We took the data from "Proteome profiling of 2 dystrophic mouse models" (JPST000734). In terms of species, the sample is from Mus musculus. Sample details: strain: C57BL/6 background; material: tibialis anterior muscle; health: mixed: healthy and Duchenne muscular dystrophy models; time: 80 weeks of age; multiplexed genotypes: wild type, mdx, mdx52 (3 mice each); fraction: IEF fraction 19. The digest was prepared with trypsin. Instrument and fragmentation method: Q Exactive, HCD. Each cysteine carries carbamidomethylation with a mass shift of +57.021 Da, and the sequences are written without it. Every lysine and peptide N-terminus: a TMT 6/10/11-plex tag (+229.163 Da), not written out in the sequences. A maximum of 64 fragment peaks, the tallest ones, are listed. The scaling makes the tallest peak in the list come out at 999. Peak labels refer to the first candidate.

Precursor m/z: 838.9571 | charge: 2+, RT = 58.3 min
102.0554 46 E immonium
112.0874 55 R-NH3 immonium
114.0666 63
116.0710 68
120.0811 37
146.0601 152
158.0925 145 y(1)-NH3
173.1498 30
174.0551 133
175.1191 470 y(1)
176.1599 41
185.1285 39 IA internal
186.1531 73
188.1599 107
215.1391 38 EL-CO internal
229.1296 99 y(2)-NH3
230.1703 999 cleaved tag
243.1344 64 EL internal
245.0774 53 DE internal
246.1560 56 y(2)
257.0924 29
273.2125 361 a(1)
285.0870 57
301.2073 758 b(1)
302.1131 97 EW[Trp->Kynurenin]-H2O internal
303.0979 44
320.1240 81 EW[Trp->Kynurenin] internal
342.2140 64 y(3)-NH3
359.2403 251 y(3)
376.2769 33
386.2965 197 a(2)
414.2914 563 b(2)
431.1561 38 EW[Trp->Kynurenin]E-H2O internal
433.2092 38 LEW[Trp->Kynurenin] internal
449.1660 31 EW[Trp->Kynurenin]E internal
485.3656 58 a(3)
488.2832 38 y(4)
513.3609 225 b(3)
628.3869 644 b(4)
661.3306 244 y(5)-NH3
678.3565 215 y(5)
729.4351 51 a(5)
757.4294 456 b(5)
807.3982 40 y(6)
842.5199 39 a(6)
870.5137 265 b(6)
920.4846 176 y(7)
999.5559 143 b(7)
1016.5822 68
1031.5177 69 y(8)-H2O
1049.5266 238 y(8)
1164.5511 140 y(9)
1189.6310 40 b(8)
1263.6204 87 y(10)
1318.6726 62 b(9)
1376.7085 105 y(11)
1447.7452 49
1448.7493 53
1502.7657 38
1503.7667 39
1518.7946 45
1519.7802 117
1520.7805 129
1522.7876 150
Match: ALVDELEW[Trp->Kynurenin]EIAR [90%]
Modified residues: oxidation to kynurenine on W8
Elemental formula: C72[13C]4H122N17[15N]O24
Mass error: +0.7 ppm
Source protein: Protein canopy homolog 2 (Cnpy2, Q9QXT0)
Residues: 33-44
Protein's organism: Mus musculus
Neutral mass: 1675.900 Da
Order not fixed by the main ion series: none